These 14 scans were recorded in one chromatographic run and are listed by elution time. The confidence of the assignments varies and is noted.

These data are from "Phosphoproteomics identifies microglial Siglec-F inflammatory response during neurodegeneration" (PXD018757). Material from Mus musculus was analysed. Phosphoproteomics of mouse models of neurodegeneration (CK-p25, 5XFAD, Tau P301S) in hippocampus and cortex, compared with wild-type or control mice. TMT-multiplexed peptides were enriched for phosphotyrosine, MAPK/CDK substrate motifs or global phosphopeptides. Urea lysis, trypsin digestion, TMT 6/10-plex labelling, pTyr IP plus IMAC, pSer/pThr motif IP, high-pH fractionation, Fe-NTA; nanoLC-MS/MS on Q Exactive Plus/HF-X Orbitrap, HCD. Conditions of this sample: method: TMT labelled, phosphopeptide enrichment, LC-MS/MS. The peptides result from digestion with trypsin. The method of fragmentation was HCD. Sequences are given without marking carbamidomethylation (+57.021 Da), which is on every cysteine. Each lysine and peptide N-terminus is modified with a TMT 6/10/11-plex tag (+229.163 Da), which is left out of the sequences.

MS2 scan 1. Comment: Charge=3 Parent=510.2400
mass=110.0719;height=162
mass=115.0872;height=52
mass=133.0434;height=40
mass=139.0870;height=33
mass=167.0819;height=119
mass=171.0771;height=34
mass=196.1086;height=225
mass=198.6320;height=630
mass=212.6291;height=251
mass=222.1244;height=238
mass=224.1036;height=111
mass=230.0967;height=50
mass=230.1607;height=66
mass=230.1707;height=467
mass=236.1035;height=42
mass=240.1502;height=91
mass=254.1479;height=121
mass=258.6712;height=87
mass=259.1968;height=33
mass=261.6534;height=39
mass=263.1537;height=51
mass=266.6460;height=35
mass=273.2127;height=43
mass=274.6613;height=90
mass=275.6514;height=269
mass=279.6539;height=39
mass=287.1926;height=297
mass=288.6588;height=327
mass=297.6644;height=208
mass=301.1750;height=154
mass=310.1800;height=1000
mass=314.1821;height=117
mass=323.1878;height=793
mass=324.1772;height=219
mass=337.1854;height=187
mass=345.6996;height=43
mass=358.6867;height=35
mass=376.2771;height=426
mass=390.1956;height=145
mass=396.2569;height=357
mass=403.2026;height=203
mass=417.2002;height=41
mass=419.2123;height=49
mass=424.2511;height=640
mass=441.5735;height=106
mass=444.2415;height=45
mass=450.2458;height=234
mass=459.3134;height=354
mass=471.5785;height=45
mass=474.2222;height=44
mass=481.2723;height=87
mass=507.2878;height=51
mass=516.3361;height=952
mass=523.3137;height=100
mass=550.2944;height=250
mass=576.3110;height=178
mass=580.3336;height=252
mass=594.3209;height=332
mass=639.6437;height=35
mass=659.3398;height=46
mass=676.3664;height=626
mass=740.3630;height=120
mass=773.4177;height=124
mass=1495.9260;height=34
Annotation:
mz,ion
516.3361,y3-CH4SO
424.2511,b2
676.3664,y4-CH4SO
230.1707,whole tag
376.2771,y1
396.2569,a2
459.3134,y2-CH4SO
594.3209,b4-H3PO4
287.1926,b1
580.3336,y3
212.6291,b2^2
297.6644,b4-H3PO4^2
110.0719,immonium H
773.4177,y5-CH4SO
254.1479,b3-H2O^2
740.3630,y4
523.3137,y2
263.1537,b3^2
507.2878,b3-H2O
419.2123,y5^2
133.0434,immonium C(cam)
259.1968,a1
Hits:
* GHTS(ph)PCGM(ox)K - 70%
* GHT(ph)SPCGM(ox)K - 30%

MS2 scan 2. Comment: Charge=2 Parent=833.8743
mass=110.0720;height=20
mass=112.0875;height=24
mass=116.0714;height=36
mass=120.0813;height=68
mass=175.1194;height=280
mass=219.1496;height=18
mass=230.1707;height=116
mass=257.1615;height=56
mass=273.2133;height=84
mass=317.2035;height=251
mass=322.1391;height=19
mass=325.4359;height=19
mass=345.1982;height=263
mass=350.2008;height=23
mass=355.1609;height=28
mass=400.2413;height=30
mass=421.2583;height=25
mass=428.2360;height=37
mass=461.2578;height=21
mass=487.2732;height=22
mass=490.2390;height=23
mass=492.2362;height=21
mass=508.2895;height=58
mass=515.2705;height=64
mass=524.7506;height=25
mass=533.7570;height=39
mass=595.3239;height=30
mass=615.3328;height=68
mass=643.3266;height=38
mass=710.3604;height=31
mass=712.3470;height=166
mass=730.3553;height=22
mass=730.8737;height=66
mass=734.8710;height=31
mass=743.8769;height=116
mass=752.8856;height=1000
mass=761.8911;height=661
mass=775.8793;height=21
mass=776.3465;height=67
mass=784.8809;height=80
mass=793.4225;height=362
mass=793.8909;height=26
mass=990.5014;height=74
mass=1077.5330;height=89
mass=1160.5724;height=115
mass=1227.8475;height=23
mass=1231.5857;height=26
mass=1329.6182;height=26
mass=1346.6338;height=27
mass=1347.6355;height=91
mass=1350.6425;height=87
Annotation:
mz,ion
793.4225,y7
175.1194,y1
345.1982,b1
317.2035,a1
230.1707,whole tag
1077.5330,y10-H3PO4
784.8809,p-H3PO4^2
990.5014,y9-H3PO4
120.0813,immonium F
776.3465,b5-H3PO4
515.2705,b3-CH4SO
508.2895,y4
257.1615,y2-NH3
643.3266,b4-CH4SO
428.2360,b2-CH4SO
595.3239,y5
421.2583,y3
112.0875,immonium R-NH3
492.2362,b2
322.1391,int(SSF)
Hits:
* DM(ox)SQS(ph)PTSSFVR - 95%
* DM(ox)S(ph)QSPTSSFVR - 5%

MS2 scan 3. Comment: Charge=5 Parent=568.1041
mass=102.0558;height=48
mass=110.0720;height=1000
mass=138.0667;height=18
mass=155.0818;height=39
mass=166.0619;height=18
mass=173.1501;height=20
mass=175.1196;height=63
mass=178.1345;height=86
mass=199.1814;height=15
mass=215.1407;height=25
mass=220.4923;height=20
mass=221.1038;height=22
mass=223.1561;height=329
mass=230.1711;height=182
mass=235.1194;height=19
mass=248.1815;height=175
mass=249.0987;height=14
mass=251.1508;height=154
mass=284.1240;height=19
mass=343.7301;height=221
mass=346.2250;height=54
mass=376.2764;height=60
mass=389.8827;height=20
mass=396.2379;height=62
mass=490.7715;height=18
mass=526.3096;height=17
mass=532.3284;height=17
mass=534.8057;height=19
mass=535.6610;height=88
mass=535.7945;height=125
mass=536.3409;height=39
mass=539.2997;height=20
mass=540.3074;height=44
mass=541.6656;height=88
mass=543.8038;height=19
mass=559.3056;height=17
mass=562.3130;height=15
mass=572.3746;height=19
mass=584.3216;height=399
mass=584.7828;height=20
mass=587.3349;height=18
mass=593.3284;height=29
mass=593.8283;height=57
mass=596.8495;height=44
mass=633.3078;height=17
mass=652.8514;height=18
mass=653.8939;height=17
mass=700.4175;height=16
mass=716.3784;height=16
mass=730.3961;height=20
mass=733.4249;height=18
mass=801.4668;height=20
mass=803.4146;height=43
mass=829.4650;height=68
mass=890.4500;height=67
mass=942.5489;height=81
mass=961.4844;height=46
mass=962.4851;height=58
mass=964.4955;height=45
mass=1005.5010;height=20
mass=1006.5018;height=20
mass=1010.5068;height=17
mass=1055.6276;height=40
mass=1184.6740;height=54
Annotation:
mz,ion
110.0720,immonium H
584.3216,y9-H3PO4^2
343.7301,y4^2
230.1711,whole tag
535.7945,y8-H3PO4^2
376.2764,y1
102.0558,immonium E
596.8495,b10^2
540.3074,b9^2
155.0818,int(PG)
584.7828,y8^2
572.3746,y3-NH3
235.1194,int(HP)
284.1240,int(PGE)
490.7715,b8^2
652.8514,y10-H3PO4^2
633.3078,y9^2
Hits:
* HILEGGSGVIIEHPGEES(ph)PGRK - 90%

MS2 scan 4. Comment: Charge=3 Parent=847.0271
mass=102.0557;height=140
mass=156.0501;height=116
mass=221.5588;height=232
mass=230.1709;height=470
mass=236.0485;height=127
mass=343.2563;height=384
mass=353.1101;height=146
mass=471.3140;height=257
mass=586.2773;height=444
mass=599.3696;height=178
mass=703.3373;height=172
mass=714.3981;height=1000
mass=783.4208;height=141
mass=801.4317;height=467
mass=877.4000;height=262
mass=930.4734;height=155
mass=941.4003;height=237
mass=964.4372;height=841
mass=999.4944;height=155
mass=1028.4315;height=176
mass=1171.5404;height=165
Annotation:
mz,ion
714.3981,b4
964.4372,y9-CH4SO
230.1709,whole tag
801.4317,b5
343.2563,b1
877.4000,y8-CH4SO
471.3140,b2
941.4003,y8
599.3696,b3
1028.4315,y9
703.3373,y6-CH4SO
1171.5404,b9-H3PO4
930.4734,b6
999.4944,b7-H3PO4
783.4208,b5-H2O
102.0557,immonium E
Hits:
* IQQDSES(ph)GDELSSSSTEQM(ox)R - 98%

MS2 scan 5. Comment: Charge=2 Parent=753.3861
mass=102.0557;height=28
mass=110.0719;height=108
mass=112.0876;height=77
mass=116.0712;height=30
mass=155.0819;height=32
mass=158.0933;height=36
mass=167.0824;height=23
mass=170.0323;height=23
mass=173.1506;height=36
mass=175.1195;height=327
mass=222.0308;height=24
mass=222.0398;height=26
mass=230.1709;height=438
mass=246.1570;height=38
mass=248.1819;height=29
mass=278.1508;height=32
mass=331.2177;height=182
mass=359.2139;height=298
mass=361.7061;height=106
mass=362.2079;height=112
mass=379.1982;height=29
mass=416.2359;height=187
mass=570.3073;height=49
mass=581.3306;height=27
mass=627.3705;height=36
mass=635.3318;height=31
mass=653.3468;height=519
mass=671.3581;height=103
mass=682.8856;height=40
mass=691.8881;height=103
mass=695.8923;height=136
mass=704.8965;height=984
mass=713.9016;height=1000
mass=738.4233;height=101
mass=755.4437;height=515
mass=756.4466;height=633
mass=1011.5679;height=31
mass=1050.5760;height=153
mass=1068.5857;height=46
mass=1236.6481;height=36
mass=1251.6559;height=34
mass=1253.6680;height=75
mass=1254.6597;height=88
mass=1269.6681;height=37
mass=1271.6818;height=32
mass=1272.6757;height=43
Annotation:
mz,ion
653.3468,b5-H3PO4
755.4437,y7
230.1709,whole tag
175.1195,y1
359.2139,b1
416.2359,b2
331.2177,a1
738.4233,y7-NH3
112.0876,immonium R-NH3
570.3073,b4
246.1570,y2
158.0933,y1-NH3
102.0557,immonium E
581.3306,int(PPTTLA)
Hits:
* EGPGT(ph)PPTTLAR - 98%

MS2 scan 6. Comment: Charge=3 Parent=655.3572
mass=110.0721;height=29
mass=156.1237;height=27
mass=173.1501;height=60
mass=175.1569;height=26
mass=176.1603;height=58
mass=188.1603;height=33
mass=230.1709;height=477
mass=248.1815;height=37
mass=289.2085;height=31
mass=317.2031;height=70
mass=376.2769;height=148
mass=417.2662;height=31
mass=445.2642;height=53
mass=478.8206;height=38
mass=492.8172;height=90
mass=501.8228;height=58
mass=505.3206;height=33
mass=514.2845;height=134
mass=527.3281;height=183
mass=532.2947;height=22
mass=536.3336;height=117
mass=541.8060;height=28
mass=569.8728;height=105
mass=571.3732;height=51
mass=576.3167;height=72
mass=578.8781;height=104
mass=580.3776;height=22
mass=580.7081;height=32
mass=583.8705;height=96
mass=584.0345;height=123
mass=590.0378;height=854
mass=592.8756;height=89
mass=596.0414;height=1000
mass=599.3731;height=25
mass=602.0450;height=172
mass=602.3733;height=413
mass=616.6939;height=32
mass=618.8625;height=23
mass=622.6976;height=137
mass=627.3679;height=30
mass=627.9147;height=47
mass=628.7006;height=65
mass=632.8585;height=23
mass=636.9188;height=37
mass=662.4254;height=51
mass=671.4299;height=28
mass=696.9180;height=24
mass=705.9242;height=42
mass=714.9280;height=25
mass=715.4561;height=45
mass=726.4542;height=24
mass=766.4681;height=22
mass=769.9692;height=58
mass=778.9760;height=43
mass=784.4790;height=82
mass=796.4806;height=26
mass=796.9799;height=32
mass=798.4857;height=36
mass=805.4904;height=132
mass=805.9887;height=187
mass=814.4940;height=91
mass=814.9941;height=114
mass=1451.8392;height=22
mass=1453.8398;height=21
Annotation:
mz,ion
230.1709,whole tag
602.3733,y3
376.2769,y1
622.6976,p-H3PO4^3
514.2845,b3-H3PO4
492.8172,b5-H3PO4^2
784.4790,y5-H3PO4
576.3167,b6-H3PO4^2
317.2031,b1
445.2642,b2
571.3732,y6-H3PO4^2
627.9147,y7-H3PO4^2
715.4561,y4
505.3206,y2
417.2662,a2
289.2085,a1
627.3679,b4-H3PO4
541.8060,b5^2
632.8585,b7-H3PO4^2
Hits:
* SQS(ph)LKS(ph)IPEK - 99%

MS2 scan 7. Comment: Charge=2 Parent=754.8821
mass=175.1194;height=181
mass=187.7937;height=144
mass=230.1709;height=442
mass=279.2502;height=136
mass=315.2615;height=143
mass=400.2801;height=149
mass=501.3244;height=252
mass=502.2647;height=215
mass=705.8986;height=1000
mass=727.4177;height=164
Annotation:
mz,ion
705.8986,p-H3PO4^2
230.1709,whole tag
501.3244,b3
502.2647,y4
175.1194,y1
727.4177,b5
400.2801,b2
315.2615,a1
Hits:
* LGTPELS(ph)PTER - 98%

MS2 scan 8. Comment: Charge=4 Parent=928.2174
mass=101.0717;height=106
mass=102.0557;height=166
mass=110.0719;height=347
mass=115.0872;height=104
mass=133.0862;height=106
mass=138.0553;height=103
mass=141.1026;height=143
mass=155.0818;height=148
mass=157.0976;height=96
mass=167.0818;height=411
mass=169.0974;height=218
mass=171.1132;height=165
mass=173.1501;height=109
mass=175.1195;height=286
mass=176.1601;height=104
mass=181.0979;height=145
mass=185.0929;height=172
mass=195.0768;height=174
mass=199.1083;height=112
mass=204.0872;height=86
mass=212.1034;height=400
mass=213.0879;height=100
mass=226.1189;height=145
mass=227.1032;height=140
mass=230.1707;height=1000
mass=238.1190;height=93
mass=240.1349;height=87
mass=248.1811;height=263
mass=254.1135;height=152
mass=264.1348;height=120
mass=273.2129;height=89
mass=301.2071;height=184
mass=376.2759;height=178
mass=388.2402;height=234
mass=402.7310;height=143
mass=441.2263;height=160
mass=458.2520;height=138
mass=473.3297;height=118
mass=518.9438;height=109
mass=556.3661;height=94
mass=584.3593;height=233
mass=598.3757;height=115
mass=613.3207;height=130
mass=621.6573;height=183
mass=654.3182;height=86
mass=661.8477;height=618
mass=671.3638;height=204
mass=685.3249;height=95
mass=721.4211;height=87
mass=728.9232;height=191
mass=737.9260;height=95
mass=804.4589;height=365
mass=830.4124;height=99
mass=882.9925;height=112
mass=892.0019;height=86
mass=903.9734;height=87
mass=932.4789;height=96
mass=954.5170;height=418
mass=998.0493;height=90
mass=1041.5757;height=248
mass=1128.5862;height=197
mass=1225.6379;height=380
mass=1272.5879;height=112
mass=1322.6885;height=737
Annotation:
mz,ion
230.1707,whole tag
1322.6885,y13
661.8477,y13^2
954.5170,y9
1225.6379,y12
804.4589,b6-H3PO4
110.0719,immonium H
175.1195,y1
388.2402,b2
584.3593,b4
671.3638,y6
1128.5862,y11
102.0557,immonium E
441.2263,y3-NH3
226.1189,int(PAG)
402.7310,b6-H3PO4^2
458.2520,y3
613.3207,y12^2
737.9260,b10-H3PO4^2
556.3661,a4
721.4211,b5
Hits:
* GTPVHT(ph)PKESPAGT(ph)PNPTPPSSPSVGGVPWR - 55%
* GTPVHT(ph)PKESPAGTPNPT(ph)PPSSPSVGGVPWR - 15%
* GTPVHT(ph)PKES(ph)PAGTPNPTPPSSPSVGGVPWR - 10%
* something unlisted - 20%

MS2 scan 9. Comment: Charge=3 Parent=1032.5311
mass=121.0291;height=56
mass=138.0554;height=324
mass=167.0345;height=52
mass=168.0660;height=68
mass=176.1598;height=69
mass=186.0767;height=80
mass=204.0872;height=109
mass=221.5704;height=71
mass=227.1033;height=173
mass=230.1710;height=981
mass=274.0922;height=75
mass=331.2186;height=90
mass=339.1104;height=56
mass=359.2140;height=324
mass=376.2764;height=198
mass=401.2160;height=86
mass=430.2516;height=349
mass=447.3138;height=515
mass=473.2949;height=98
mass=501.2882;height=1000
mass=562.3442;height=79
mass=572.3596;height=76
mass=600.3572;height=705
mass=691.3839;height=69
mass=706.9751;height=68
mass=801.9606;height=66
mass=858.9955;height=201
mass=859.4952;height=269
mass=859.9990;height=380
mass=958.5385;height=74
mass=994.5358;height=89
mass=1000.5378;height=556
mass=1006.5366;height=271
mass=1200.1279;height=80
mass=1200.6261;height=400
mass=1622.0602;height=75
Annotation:
mz,ion
501.2882,b3
230.1710,whole tag
600.3572,b4
447.3138,y2
859.9990,y11^2+2i
430.2516,b2
359.2140,b1
859.4952,y11^2+i
858.9955,y11^2
376.2764,y1
227.1033,int(PE)
473.2949,a3
331.2186,a1
562.3442,y3
572.3596,a4
691.3839,y4
801.9606,y10-NH3^2
Hits:
* EAAVPEEEGGT(ph)PEKEISIEDAK - 85%
* something unlisted - 15%

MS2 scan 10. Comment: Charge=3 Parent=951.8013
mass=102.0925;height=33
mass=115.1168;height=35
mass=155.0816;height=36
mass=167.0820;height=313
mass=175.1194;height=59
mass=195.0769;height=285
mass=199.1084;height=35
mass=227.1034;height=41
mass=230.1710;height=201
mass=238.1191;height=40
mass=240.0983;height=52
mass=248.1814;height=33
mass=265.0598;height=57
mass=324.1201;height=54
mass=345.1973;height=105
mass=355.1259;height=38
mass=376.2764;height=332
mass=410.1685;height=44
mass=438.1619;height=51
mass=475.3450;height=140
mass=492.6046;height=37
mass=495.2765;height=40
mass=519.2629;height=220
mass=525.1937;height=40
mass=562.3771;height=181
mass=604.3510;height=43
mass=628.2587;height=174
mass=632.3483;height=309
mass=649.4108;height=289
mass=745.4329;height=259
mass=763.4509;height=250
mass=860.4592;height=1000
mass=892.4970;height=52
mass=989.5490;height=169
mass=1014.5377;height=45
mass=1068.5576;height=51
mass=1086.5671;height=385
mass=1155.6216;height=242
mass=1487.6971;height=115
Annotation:
mz,ion
860.4592,b6
376.2764,y1
632.3483,b4
649.4108,y4
745.4329,b5
763.4509,y5
1155.6216,y9-H3PO4
519.2629,b3
230.1710,whole tag
562.3771,y3
628.2587,int(PGTEQD)
989.5490,y7
475.3450,y2
1487.6971,b12
345.1973,b1
265.0598,int(PS(ph))
892.4970,y6
1014.5377,b8
604.3510,a4
227.1034,int(PE)
495.2765,y7^2
155.0816,int(PG)
199.1084,int(PE-CO)
Hits:
* DSSIIDPGTEQDLPS(ph)PENSSVK - 99%

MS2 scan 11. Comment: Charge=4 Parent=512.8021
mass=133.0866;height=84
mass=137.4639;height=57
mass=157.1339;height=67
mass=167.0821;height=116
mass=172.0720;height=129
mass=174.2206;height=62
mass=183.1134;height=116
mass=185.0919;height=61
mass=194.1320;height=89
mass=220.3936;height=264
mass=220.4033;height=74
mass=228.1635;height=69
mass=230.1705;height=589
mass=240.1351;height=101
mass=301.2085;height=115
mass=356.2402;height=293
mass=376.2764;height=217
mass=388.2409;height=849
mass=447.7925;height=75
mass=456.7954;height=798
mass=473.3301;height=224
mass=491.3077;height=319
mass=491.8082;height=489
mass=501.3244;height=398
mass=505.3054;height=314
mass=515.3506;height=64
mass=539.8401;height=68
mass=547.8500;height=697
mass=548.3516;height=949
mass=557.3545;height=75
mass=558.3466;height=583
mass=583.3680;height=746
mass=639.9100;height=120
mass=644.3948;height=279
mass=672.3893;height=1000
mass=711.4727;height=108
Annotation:
mz,ion
672.3893,b5
548.3516,y8-H3PO4^2+i
388.2409,b2
456.7954,y6^2
583.3680,y9-H3PO4^2
547.8500,y8-H3PO4^2
230.1705,whole tag
558.3466,b4
501.3244,b3
491.3077,y7-H3PO4^2
356.2402,y4-NH3^2
644.3948,a5
473.3301,a3
376.2764,y1
172.0720,int(GN)
639.9100,y10-H3PO4^2
167.0821,int(PS-H2O)
301.2085,b1
711.4727,y4-NH3
447.7925,y6-H2O^2
515.3506,y2-NH3
185.0919,int(PS)
Hits:
* ASIGNIALS(ph)PSPVRK - 90%
* ASIGNIALSPS(ph)PVRK - 5%

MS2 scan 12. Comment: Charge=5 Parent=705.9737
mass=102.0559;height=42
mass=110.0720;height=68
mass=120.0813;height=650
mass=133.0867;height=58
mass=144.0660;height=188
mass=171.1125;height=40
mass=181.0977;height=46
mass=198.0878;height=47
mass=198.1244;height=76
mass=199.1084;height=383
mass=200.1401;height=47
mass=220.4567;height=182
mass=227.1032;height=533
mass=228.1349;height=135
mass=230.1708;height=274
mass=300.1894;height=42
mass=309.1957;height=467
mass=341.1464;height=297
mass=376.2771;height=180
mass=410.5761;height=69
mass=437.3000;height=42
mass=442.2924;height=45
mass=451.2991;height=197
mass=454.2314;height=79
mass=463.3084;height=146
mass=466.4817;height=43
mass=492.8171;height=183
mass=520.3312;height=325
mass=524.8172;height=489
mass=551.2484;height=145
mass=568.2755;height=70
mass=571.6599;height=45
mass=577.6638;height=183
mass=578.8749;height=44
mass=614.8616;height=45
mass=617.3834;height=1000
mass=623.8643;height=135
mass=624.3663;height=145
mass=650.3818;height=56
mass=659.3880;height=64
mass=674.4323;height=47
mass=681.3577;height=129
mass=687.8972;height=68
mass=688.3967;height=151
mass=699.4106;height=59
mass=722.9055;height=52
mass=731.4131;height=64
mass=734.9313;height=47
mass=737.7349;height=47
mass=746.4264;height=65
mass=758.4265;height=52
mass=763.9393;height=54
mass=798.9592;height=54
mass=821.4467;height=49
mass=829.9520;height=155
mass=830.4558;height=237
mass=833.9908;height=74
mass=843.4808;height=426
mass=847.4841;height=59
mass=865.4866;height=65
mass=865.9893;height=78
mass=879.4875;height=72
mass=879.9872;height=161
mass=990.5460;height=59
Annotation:
mz,ion
617.3834,y4
120.0813,immonium F
227.1032,int(PE)
524.8172,b6^2
309.1957,y4^2
843.4808,y6
199.1084,int(PT)
520.3312,y3
341.1464,int(PEN)
230.1708,whole tag
830.4558,b14-H3PO4^2+i
451.2991,b5^2
376.2771,y1
829.9520,b14-H3PO4^2
463.3084,y2
624.3663,b8^2+i
623.8643,b8^2
228.1349,int(NL)
681.3577,int(PENLNL)
454.2314,int(PENL)
879.4875,b15-H3PO4^2
568.2755,int(PENLN)
687.8972,b10^2
746.4264,y5
731.4131,b11^2
659.3880,b9^2
990.5460,y7
650.3818,b9-H2O^2
722.9055,y11^2
200.1401,int(NL-CO)
181.0977,int(PT-H2O)
442.2924,b5-H2O^2
614.8616,b8-H2O^2
102.0559,immonium E
300.1894,y4-H2O^2
171.1125,int(AV)
Hits:
* KAVGSM(ox)PTAGSAGS(ph)VPENLNLFPEPGSK - 90%
* KAVGSM(ox)PTAGS(ph)AGSVPENLNLFPEPGSK - 5%

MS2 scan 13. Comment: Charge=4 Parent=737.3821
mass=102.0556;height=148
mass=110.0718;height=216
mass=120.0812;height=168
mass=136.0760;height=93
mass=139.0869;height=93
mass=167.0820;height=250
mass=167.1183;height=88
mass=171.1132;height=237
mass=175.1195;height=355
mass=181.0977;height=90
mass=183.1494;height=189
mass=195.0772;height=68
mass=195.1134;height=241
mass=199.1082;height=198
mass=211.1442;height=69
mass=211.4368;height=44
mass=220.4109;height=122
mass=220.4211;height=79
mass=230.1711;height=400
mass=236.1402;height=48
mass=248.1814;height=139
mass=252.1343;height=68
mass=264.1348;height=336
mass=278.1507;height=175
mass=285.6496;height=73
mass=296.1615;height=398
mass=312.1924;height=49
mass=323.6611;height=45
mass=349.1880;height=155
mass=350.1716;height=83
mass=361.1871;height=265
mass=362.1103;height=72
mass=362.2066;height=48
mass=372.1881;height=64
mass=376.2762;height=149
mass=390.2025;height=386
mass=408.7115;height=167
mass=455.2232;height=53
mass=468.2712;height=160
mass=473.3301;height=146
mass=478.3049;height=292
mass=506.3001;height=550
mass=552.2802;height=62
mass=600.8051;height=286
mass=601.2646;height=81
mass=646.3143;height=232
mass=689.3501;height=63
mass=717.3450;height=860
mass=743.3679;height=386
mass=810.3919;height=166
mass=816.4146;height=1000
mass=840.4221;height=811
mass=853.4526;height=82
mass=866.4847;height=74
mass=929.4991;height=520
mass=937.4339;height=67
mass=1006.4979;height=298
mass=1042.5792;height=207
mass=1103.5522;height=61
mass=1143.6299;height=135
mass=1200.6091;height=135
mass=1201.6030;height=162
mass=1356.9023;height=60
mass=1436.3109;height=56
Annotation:
mz,ion
816.4146,b5
717.3450,b4
840.4221,y8
506.3001,int(PPTPL)
929.4991,b6
230.1711,whole tag
296.1615,int(TPP)
390.2025,b1
743.3679,y7
175.1195,y1
1006.4979,y10-H3PO4
600.8051,y12-H3PO4^2
195.1134,int(PP)
171.1132,int(PT-CO)
646.3143,y6
1042.5792,b7
199.1082,int(PT)
183.1494,int(PL-CO)
278.1507,int(TPP-H2O)
1201.6030,y12-H3PO4+i
102.0556,immonium E
1143.6299,b8
1200.6091,y12-H3PO4
181.0977,int(PT-H2O)
167.1183,int(PP-CO)
853.4526,y17-H3PO4^2
601.2646,y11^2
362.1103,int(PPS(ph))
211.1442,int(PL)
372.1881,y7^2
689.3501,a4
552.2802,y11-H3PO4^2
1103.5522,y11-H3PO4
455.2232,y9-H3PO4^2
312.1924,int(LTP)
362.2066,a1
323.6611,y6^2
Hits:
* CPTEVLLTPPTPLPPPS(ph)PPPASTDR - 99%

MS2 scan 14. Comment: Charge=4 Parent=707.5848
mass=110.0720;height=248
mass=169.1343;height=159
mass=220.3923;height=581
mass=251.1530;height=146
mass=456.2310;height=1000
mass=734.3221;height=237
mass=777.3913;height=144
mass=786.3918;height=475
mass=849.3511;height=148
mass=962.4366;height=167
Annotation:
mz,ion
456.2310,y4
786.3918,b12-H3PO4^2
110.0720,immonium H
734.3221,y6
962.4366,y8
849.3511,y7
251.1530,b2^2
Hits:
* RDS(ph)FDDRGPSLNPVLDYDHGSR - 55%
* RDSFDDRGPS(ph)LNPVLDYDHGSR - 35%